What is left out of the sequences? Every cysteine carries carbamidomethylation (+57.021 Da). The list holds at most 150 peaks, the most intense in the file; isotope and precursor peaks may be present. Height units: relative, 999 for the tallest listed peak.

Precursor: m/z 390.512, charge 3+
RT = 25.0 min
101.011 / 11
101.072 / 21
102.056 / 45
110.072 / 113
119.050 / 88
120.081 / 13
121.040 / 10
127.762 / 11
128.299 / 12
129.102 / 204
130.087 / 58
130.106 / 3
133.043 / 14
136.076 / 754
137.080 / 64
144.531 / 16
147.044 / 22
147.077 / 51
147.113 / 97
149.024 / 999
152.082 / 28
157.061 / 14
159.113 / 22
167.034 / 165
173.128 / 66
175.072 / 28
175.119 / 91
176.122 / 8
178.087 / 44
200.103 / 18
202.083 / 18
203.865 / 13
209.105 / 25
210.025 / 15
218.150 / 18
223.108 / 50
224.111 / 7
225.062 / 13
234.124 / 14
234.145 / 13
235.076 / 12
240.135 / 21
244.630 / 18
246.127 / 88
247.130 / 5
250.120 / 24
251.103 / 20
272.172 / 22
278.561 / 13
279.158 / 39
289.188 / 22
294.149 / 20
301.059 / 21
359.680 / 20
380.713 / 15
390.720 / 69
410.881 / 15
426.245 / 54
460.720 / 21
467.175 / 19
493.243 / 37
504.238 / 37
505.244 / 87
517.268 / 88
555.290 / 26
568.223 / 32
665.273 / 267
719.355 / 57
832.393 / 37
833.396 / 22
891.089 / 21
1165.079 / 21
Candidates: {"YSSNYEHAAK": "99%"}
Chemical formula: C51H72N14O18; Calculated monoisotopic mass: 1168.5149 Da; Matched intensity: 36%; Bond coverage: 8 of 9; Observed mass: 1168.514 Da; Stretches of unproven order: Y1-S2
Ions assigned:
147.113,y1
218.150,y2
289.188,y3
426.245,y4
555.290,y5
359.680,y6++
832.393,y7
251.103,b2
129.102,y1-H2O
130.087,y1-NH3
223.108,a2
102.056,immonium E
110.072,immonium H
136.076,immonium Y
130.106,y1-H2O 13C
137.080,immonium Y 13C
224.111,a2 13C
833.396,y7 13C

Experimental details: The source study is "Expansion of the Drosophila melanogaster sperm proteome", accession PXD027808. Organism(s): Drosophila melanogaster. Experimental condition: strain: w1118; material: sperm from seminal vesicles; time: 7 days old; medium: cornmeal medium. Enzyme: trypsin. The experiment used Q Exactive as its mass spectrometer.